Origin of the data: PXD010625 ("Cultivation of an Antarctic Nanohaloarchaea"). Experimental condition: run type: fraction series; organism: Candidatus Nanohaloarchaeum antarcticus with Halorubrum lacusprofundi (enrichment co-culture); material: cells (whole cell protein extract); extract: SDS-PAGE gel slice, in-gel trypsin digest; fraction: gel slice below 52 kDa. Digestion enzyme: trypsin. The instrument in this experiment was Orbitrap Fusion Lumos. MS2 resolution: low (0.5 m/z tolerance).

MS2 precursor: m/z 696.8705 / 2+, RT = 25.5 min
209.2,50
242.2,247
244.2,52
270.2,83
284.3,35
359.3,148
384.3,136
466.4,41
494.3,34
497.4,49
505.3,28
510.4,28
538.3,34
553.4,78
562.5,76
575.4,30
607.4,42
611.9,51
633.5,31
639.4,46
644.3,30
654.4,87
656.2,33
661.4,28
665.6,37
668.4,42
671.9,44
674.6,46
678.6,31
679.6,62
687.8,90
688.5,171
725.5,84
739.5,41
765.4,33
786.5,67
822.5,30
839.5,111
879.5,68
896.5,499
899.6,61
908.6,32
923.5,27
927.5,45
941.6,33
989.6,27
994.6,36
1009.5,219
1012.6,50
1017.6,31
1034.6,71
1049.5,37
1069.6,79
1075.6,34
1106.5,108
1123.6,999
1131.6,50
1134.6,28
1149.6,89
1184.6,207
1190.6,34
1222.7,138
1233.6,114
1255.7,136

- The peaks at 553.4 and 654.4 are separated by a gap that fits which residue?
  Subtraction gives 101.0, which matches the residue mass of threonine (T) (101.0).

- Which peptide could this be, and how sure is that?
  (cam)-LVNLGNATGHPSR
Reliability: probable

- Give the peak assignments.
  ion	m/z
a2	242.2
y2-H2O	244.2
b2	270.2
y3	359.3
b3	384.3
b4	497.4
y10++	505.3
y5	553.4
y12++	611.9
y6	654.4
b6	668.4
precursor-H2O++	687.8
y7	725.5
b7	739.5
y8	839.5
y9	896.5
y10	1009.5
b10-NH3	1017.6
b10	1034.6
y11-NH3	1106.5
y11	1123.6
b11	1131.6
y12	1222.7

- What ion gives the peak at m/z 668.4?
  m/z 668.4 corresponds to b6, i.e. the first 6 residues (LVNLGN), charge 1+.

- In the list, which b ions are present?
  b2, b3, b4, b6, b7, b10 and b11.

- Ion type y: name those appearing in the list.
  y3, y5, y6, y7, y8, y9, y10, y11 and y12.

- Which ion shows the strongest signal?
  You are looking at y11 at m/z 1123.6, which corresponds to the last 11 residues (NLGNATGHPSR), charge 1+.